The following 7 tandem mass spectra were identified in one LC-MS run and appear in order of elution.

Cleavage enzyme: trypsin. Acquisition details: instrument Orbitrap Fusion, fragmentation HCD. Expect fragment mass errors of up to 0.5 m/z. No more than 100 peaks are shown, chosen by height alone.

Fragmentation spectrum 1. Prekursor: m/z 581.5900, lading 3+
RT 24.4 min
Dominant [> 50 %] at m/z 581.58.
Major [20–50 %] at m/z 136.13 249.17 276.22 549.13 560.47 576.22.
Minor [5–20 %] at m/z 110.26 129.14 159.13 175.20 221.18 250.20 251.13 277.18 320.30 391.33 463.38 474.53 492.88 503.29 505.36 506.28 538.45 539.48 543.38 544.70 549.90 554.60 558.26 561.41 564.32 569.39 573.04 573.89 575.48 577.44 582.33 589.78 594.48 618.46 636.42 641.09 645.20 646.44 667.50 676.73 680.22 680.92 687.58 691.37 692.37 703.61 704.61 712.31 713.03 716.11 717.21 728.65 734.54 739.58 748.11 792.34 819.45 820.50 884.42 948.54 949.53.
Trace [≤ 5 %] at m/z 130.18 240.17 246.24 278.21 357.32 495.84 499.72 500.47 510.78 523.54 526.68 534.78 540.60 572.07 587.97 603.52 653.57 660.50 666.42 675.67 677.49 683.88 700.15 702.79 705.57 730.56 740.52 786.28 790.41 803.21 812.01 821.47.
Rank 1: (-17.03)-QHAAM(+15.99)EKEQWNDTR
Estimated probability: 99%
Ion assignments: y1 (175.20) | y2 (276.22) | y3 (391.33) | y4 (505.36) | y5 (691.37) | y6 (819.45) | y7 (948.54) | y9^2 (603.52) | y11^2 (712.31) | y12^2 (748.11) | b2 (249.17) | b3 (320.30) | b12^2 (734.54) | a2 (221.18) | b11^2 or y10^2 (676.73) | imm(H) (110.26) | imm(W) (159.13) | y5+i (692.37) | y7+i (949.53)

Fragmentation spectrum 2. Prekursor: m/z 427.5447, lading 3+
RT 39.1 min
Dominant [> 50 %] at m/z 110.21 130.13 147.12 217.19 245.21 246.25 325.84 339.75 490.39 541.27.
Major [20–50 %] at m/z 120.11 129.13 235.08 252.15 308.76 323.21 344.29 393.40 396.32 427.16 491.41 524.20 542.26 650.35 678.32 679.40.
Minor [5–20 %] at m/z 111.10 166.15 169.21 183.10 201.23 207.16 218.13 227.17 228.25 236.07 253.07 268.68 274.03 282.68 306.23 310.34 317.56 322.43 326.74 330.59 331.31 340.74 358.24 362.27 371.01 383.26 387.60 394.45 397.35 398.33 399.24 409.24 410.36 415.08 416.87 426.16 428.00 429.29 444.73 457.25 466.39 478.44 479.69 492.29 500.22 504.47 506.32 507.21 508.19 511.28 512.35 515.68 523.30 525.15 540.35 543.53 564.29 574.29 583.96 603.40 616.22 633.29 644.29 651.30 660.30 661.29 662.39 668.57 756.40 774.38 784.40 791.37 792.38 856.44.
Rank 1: NHACDHLPFVK
Estimated probability: 90%
Ion assignments: y1 (147.12) | y2 (246.25) | y3 (393.40) | y4 (490.39) | y5 (603.40) | y6^2 (371.01) | y10^2 (583.96) | b2 (252.15) | b3 (323.21) | b5 (541.27) | b6 (678.32) | b6^2 (339.75) | b7 (791.37) | b7^2 (396.32) | b8^2 (444.73) | y1-H2O (129.13) | y1-NH3 (130.13) | y2-H2O (228.25) | b3-NH3 (306.23) | b4-NH3 (409.24) | b6-H2O (660.30) | b7-NH3 (774.38) | imm(H) (110.21) | imm(F) (120.11) | y3+i (394.45) | y4+i (491.41) | b5+i (542.26) | b6+i (679.40)

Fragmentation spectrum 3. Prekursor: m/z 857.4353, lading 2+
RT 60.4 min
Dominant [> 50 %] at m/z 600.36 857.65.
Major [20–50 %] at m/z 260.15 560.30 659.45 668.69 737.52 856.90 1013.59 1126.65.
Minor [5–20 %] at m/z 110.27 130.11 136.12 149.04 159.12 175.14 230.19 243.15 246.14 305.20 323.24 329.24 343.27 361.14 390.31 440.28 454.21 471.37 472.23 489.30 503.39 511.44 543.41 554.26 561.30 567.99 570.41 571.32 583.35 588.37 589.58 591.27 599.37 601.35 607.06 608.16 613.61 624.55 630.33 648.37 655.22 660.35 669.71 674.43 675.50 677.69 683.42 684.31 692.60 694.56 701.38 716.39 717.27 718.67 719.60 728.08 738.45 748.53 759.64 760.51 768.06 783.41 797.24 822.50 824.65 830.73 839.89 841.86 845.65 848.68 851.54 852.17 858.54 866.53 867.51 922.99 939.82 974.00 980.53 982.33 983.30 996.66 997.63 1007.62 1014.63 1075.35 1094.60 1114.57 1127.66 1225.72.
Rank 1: MQTQVLFEHPLNEK
Estimated probability: 99%
Ion assignments: y3 (390.31) | y4 (503.39) | y5 (600.36) | y6 (737.52) | y7 (866.53) | y8 (1013.59) | y9 (1126.65) | y10 (1225.72) | y10^2 (613.61) | y11^2 (677.69) | y12^2 (728.08) | b2 (260.15) | b3 (361.14) | b4 (489.30) | b5 (588.37) | b6 (701.38) | b9 (1114.57) | y5-NH3 (583.35) | b2-NH3 (243.15) | b3-H2O (343.27) | b4-H2O (471.37) | b5-H2O (570.41) | b5-NH3 (571.32) | b6-H2O (683.42) | parent-H2O^2 (848.68) | imm(H) (110.27) | y5+i (601.35) | y6+i (738.45) | y7+i (867.51) | y8+i (1014.63) | y9+i (1127.66)

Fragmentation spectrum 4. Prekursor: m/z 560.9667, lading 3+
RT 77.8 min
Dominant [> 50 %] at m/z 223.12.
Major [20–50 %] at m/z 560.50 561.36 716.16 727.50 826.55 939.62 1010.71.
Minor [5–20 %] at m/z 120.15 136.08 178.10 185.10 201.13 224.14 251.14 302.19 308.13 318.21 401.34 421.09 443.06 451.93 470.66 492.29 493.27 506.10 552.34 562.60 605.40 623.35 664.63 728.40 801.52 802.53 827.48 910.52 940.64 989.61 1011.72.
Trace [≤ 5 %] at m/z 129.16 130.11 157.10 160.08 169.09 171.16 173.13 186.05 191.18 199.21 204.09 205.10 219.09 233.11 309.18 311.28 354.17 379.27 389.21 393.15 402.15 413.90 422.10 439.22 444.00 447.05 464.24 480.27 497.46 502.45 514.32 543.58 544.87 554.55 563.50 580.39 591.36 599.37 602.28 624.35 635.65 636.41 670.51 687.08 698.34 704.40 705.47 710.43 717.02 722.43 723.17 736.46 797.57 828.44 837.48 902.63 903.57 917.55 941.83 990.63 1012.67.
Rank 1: SYCGFIAIVGRPNVGK
Estimated probability: 90%
Ion assignments: y5 (514.32) | y6 (670.51) | y7 (727.50) | y8 (826.55) | y9 (939.62) | y9^2 (470.66) | y10 (1010.71) | y10^2 (506.10) | y13^2 (664.63) | y14^2 (716.16) | b2 (251.14) | b3 (354.17) | y1-H2O (129.16) | b2-H2O (233.11) | b4-H2O (393.15) | a2 (223.12) | imm(F) (120.15) | imm(Y) (136.08) | y7+i (728.40) | y8+i (827.48) | y9+i (940.64) | y10+i (1011.72)

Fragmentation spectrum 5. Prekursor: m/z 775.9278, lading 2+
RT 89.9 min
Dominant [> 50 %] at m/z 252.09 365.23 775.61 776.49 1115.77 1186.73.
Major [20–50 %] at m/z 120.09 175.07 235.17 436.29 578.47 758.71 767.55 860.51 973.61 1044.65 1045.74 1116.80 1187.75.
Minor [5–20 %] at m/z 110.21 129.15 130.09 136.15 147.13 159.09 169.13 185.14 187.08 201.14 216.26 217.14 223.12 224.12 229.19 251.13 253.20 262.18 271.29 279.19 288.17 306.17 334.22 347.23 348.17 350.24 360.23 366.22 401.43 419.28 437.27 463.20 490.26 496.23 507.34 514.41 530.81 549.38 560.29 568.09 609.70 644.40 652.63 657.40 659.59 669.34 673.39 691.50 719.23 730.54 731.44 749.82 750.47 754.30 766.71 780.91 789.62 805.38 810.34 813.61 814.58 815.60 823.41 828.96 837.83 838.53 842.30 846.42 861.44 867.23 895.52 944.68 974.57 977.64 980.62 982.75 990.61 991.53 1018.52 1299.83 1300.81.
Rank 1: NHLAAAICNELLLR
Estimated probability: 90%
Ion assignments: y1 (175.07) | y2 (288.17) | y3 (401.43) | y4 (514.41) | y7 (860.51) | y8 (973.61) | y9 (1044.65) | y10 (1115.77) | y11 (1186.73) | y12 (1299.83) | y13^2 (719.23) | b2 (252.09) | b3 (365.23) | b4 (436.29) | b5 (507.34) | b6 (578.47) | b7 (691.50) | y2-NH3 (271.29) | b2-NH3 (235.17) | b3-H2O (347.23) | b3-NH3 (348.17) | b4-NH3 (419.28) | b5-NH3 (490.26) | b6-H2O (560.29) | b7-H2O (673.39) | a2 (224.12) | imm(H) (110.21) | b3+i (366.22) | b4+i (437.27) | y7+i (861.44) | y8+i (974.57) | y9+i (1045.74) | y10+i (1116.80) | y11+i (1187.75) | y12+i (1300.81)

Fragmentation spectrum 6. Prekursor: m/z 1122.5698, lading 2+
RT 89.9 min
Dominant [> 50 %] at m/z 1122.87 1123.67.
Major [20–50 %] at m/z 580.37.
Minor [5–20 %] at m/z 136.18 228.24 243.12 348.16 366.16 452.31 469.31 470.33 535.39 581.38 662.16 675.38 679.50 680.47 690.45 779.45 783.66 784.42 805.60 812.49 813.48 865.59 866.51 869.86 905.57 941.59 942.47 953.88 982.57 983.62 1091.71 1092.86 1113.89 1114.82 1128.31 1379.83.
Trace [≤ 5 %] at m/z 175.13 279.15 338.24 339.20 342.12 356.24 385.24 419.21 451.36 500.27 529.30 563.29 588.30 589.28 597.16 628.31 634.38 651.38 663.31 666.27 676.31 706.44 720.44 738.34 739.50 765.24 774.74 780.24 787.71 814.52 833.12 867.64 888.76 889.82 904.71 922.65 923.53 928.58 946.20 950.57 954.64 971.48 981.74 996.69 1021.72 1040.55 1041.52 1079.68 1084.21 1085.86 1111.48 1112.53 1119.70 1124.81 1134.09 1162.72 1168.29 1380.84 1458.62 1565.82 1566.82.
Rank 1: (-17.03)-QLLNQVWGPNAVEHSHYLR
Estimated probability: 99%
Ion assignments: y1 (175.13) | y3 (451.36) | y4 (588.30) | y5 (675.38) | y6 (812.49) | y7 (941.59) | y8 (1040.55) | y9 (1111.48) | y12 (1379.83) | y12^2 (690.45) | y13 (1565.82) | y13^2 (783.66) | y14^2 (833.12) | b3 (338.24) | b4 (452.31) | b5 (580.37) | b6 (679.50) | b7 (865.59) | b8 (922.65) | b5-NH3 (563.29) | b8-NH3 (905.57) | a6 (651.38) | parent-H2O^2 (1113.89) | imm(Y) (136.18) | b5+i (581.38) | y5+i (676.31) | b6+i (680.47) | y7+i (942.47) | y8+i (1041.52) | y12+i (1380.84) | y13+i (1566.82)

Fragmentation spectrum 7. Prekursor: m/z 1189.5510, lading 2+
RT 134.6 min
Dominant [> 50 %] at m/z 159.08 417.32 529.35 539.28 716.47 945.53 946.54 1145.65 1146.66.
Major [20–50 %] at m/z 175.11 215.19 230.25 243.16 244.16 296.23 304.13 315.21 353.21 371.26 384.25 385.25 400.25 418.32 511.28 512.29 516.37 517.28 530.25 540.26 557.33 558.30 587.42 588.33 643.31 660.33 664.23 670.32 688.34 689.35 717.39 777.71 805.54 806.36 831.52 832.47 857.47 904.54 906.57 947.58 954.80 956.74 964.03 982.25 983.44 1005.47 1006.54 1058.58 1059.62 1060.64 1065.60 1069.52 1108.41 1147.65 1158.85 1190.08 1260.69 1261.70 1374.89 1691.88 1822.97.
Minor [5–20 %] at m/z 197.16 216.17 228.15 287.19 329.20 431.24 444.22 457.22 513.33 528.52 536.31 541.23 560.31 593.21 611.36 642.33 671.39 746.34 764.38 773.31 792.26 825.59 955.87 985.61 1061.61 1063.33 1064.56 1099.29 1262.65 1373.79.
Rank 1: ELAGWMCDVLDSINDEAVIER
Estimated probability: 90%
Ion assignments: y1 (175.11) | y2 (304.13) | y3 (417.32) | y4 (516.37) | y5 (587.42) | y6 (716.47) | y7 (831.52) | y8 (945.53) | y9 (1058.58) | y10 (1145.65) | y11 (1260.69) | y12 (1373.79) | b2 (243.16) | b4 (371.26) | b5 (557.33) | b6 (688.34) | b9 (1005.47) | y2-NH3 (287.19) | y3-NH3 (400.25) | b3-H2O (296.23) | b4-H2O (353.21) | b5-H2O (539.28) | b6-H2O (670.32) | b7-H2O (773.31) | a2 (215.19) | a5 (529.35) | a6 (660.33) | imm(W) (159.08) | b5-H2O+i (540.26) | y6+i (717.39) | y7+i (832.47) | b9+i (1006.54)